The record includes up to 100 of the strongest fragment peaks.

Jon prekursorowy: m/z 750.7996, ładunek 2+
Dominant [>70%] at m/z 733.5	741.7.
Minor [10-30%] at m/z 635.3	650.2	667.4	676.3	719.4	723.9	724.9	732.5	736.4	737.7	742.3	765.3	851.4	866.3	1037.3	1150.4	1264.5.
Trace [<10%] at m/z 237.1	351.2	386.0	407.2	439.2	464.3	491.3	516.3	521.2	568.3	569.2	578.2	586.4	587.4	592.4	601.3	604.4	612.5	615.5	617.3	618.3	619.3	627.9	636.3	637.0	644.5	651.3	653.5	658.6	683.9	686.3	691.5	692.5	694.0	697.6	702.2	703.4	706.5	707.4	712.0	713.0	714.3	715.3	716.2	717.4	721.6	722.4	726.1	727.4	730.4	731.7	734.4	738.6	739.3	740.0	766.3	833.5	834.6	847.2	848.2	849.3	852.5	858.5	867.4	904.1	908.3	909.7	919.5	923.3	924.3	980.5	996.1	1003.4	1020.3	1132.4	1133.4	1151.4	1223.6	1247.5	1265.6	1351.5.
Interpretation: YQDNEDTGNINSM - 99%
Chemical formula: C59H89N17O27S | Theoretical neutral mass: 1499.5835 Da | Share of listed intensity explained: 42% | Cleavages seen: 10 of 12 | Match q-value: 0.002 | Measured neutral mass: 1499.585 Da
Peak annotations: 237.1 y2, 351.2 y3, 407.2 b3, 464.3 y4, 521.2 b4, 578.2 y5, 617.3 y6-H2O, 618.3 y6-NH3, 619.3 y6-NH3+i, 635.3 y6, 636.3 y6+i, 650.2 b5, 651.3 b5+i, 736.4 y7, 741.7 prec-H2O²⁺, 765.3 b6, 766.3 b6+i, 849.3 b7-NH3, 851.4 y8, 852.5 y8+i, 866.3 b7, 867.4 b7+i, 923.3 b8, 980.5 y9, 1020.3 b9-NH3, 1037.3 b9, 1132.4 b10-H2O, 1150.4 b10, 1151.4 b10+i, 1247.5 b11-NH3, 1264.5 b11, 1265.6 b11+i, 1351.5 b12

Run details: organism=Magallana gigas. Protease for the digest: trypsin. Fragmented by CID. Fragment masses are of low resolution, good to about 0.5 m/z.